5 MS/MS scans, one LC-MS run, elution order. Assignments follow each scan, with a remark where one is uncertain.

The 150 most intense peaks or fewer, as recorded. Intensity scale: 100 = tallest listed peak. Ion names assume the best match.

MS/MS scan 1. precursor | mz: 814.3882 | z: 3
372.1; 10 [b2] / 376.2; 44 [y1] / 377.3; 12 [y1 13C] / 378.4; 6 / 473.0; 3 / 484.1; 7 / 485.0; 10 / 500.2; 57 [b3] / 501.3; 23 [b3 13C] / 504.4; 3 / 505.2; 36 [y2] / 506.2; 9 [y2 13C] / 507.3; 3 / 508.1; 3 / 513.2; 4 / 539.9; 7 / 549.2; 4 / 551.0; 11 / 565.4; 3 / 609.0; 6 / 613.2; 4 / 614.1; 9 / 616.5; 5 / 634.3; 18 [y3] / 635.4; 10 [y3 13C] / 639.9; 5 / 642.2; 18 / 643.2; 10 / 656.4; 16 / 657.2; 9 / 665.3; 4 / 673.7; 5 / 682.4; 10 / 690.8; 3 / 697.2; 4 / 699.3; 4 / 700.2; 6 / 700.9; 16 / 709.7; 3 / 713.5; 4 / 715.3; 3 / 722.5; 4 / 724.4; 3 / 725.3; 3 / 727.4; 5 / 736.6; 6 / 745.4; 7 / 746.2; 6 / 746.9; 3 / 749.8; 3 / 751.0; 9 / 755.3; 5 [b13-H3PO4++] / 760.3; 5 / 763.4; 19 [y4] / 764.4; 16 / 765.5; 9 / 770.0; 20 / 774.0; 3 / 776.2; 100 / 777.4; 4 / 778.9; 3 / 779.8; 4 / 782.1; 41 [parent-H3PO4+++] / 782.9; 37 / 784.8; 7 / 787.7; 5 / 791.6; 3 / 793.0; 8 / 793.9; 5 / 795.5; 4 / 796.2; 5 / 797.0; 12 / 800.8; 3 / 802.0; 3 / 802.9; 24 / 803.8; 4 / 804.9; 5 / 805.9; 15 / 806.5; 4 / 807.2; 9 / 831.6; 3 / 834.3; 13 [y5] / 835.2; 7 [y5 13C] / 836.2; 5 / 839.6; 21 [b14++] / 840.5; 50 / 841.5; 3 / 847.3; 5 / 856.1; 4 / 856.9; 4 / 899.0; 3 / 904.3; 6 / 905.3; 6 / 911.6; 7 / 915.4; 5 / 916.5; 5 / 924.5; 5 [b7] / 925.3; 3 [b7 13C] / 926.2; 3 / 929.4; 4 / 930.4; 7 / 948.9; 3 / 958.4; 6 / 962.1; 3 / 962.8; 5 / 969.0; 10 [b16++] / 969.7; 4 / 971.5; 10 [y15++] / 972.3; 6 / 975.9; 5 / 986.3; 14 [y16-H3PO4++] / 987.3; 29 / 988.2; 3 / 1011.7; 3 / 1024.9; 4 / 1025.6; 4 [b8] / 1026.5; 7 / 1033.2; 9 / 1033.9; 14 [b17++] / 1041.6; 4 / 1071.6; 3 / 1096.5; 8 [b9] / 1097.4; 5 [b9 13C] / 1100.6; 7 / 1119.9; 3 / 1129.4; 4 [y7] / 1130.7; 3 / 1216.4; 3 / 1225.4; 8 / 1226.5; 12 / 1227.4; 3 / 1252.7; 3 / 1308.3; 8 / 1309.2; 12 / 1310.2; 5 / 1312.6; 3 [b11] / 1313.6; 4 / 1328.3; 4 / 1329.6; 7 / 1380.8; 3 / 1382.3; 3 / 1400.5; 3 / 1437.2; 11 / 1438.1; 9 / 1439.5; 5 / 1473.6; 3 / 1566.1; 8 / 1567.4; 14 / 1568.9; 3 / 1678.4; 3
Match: (+229.16)-AAQPPTETAESS(+79.97)QAEEEK(+229.16)
Probability: 0.45
Alternatives: (+229.16)-AAQPPTETAES(+79.97)SQAEEEK(+229.16) (0.40); (+229.16)-AAQPPTET(+79.97)AESSQAEEEK(+229.16) (0.10)
Localization is not certain.

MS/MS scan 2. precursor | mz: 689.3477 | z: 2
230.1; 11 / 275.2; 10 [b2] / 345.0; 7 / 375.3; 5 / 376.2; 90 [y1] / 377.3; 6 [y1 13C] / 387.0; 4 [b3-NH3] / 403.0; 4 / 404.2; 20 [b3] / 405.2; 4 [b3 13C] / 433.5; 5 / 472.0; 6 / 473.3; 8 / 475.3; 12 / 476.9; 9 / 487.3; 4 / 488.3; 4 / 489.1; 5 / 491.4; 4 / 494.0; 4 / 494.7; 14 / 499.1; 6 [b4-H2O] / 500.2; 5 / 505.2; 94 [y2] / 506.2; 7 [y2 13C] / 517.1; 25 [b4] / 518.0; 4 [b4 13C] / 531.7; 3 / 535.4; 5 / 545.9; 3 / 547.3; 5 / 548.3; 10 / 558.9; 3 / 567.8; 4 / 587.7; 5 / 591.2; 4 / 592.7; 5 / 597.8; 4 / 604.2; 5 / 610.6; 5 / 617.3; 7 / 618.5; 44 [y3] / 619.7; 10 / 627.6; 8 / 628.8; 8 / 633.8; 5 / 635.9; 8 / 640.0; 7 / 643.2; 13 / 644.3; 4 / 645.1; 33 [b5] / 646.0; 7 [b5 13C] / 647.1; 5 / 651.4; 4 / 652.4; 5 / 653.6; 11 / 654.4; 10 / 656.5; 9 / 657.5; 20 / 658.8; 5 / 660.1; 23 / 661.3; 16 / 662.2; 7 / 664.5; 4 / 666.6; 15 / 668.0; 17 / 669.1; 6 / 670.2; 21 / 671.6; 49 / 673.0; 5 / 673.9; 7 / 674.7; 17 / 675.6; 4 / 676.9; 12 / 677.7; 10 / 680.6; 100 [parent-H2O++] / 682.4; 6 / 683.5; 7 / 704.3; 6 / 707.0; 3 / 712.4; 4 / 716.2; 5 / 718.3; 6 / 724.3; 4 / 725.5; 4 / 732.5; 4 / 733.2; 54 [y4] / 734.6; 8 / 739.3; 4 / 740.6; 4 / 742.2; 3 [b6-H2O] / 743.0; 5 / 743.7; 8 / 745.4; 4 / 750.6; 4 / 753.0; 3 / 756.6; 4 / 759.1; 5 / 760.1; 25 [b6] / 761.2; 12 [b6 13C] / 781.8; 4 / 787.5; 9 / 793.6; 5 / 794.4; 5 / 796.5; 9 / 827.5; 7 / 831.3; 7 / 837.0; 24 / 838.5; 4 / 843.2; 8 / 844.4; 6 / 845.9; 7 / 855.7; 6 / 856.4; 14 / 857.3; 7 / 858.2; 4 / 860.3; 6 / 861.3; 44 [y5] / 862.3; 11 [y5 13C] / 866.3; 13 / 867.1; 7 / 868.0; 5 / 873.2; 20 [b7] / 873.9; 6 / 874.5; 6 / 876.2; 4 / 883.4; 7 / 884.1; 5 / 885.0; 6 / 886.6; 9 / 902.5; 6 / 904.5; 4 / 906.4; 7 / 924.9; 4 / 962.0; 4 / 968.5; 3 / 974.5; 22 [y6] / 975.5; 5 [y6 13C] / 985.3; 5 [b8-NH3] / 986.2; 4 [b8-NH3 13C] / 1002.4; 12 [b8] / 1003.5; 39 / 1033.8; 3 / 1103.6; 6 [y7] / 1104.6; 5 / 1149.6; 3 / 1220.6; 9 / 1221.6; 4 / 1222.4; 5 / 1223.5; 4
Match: C(+57.02)NELQDIEK(+229.16)
Probability: 0.99

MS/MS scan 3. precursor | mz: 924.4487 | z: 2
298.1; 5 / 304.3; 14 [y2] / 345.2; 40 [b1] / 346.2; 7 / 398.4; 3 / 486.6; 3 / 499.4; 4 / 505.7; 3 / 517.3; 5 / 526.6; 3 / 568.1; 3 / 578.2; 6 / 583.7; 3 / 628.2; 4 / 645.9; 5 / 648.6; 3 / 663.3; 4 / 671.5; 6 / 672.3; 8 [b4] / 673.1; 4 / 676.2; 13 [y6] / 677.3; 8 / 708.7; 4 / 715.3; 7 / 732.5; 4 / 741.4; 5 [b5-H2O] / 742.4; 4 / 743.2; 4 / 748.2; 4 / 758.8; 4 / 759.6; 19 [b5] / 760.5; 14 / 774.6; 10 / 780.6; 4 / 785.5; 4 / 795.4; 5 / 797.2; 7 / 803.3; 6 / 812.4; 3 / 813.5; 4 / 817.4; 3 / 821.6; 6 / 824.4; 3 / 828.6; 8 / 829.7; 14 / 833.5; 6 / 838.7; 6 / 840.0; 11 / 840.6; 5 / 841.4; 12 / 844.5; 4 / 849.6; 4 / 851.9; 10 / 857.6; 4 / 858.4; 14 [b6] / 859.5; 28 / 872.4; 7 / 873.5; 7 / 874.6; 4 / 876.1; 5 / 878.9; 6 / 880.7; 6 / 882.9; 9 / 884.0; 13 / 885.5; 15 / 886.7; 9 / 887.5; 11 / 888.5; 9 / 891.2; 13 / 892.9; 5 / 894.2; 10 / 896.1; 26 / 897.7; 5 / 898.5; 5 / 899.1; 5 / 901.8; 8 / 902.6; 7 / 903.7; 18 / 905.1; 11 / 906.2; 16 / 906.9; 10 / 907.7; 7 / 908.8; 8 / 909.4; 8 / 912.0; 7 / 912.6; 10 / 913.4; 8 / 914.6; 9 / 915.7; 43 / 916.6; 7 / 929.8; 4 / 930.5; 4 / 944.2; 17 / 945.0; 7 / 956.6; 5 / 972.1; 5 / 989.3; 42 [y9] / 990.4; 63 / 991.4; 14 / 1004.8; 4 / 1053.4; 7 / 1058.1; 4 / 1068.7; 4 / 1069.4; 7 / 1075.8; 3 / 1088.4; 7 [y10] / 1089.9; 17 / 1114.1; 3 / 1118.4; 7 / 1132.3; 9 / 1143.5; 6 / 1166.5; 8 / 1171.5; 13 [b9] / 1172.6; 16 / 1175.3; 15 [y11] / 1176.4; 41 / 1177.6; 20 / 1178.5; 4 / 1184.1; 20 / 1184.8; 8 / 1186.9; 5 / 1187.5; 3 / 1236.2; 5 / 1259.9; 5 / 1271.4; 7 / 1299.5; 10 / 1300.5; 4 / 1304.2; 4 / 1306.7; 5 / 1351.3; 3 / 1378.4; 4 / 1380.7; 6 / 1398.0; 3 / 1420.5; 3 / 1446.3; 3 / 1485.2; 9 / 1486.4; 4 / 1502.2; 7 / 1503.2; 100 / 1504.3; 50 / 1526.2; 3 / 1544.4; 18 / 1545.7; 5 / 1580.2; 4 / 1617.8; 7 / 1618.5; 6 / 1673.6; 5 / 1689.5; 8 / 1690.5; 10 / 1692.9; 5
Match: (+229.16)-DPTESVPSEVSGEER isolated at M+1
Probability: 0.70

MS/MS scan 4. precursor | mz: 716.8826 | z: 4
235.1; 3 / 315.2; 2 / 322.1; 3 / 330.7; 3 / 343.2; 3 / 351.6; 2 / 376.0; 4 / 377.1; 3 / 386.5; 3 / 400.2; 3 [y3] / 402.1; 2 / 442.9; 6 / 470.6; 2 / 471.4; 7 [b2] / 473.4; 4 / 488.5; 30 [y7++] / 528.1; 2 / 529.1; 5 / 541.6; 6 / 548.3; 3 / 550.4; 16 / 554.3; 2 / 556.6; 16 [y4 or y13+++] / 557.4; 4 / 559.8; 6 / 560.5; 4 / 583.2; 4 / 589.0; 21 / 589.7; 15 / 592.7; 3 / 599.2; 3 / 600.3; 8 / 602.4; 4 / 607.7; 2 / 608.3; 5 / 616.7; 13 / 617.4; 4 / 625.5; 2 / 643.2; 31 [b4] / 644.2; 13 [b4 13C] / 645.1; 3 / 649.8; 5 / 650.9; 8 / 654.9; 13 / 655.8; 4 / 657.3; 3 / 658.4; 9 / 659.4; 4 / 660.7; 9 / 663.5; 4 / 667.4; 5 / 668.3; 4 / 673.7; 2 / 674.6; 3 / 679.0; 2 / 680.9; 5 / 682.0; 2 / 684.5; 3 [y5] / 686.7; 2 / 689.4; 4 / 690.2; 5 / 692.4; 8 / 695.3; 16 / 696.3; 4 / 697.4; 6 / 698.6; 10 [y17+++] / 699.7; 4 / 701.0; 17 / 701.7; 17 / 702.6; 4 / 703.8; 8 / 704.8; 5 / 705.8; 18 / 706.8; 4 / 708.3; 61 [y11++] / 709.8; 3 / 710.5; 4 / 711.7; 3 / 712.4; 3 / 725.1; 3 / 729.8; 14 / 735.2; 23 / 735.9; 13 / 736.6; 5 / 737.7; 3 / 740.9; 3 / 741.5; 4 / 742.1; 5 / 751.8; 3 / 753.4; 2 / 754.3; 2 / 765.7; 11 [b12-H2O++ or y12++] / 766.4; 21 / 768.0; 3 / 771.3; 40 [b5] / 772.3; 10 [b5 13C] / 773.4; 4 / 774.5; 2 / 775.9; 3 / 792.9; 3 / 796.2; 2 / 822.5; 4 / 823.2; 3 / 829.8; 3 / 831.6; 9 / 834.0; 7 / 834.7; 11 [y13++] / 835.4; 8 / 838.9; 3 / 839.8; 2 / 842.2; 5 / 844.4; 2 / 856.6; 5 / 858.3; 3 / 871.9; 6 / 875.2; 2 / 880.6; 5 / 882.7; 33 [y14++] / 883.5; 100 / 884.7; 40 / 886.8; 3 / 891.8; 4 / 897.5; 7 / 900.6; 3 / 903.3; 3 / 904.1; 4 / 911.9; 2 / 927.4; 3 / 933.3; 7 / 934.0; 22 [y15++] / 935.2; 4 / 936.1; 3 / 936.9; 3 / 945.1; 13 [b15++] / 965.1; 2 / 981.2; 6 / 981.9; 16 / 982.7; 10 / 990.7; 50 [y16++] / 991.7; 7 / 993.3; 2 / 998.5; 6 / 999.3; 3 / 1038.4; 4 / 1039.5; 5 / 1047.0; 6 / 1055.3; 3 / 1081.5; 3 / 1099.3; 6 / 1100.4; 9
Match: (+229.16)-LQGDQINTPHDVLVEYQQRPQR isolated at M+1
Probability: 0.99

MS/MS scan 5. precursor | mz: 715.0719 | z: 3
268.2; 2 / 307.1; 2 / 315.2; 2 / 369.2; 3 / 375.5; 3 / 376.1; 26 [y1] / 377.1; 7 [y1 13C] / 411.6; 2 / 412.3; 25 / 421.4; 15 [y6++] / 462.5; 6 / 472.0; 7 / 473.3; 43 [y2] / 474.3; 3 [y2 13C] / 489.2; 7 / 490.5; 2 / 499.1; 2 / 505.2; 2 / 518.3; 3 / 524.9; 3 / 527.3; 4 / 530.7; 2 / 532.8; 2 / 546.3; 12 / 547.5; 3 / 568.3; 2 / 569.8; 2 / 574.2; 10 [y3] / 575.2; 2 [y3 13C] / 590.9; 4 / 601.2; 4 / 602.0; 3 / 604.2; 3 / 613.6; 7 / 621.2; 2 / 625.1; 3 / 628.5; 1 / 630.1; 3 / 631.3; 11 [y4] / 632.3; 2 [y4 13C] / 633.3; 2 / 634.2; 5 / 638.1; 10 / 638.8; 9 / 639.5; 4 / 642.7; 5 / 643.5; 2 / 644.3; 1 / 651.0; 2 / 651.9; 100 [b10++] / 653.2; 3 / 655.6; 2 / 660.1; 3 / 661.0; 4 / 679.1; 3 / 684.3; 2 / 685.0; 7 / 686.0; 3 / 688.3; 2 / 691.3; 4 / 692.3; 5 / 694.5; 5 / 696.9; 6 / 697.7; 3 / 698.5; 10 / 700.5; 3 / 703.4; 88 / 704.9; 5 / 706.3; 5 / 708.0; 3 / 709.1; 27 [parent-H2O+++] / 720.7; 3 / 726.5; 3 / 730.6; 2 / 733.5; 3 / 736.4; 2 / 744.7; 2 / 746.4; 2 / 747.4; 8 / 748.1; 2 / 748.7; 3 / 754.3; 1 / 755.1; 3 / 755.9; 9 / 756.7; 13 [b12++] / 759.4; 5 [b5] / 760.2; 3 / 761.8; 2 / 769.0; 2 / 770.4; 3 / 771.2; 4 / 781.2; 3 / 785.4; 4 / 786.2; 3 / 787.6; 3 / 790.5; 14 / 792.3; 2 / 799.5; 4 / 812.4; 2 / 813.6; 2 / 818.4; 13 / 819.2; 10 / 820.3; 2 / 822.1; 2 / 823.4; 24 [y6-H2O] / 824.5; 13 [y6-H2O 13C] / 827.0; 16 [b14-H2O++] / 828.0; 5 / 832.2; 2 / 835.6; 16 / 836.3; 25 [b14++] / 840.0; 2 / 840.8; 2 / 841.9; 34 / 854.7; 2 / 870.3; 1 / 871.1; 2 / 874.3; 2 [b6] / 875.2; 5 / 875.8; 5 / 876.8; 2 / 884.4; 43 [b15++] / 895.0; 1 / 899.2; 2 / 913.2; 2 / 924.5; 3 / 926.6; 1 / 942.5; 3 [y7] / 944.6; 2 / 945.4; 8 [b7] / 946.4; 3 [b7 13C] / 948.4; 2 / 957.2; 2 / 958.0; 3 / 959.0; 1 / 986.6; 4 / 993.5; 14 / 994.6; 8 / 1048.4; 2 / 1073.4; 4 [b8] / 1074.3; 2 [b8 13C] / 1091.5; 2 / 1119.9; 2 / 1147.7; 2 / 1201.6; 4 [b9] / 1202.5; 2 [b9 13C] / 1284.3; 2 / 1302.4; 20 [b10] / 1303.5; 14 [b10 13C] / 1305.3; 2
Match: (+229.16)-SETLVN(+0.98)AQQTPLGTPK(+229.16)
Probability: 0.90

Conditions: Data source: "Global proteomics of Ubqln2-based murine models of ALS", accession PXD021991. Species listed for the study: Homo sapiens and Mus musculus. Sample details: material: hippocampus; tmt channels: Ubqln2 knockout and wild type littermates mixed; method: TMT10-plex SPS-MS3, Orbitrap Fusion; fraction: 4. The protein sample was treated with trypsin for digestion. Fragmentation = CID. Fragment masses are of low resolution, good to about 0.5 m/z.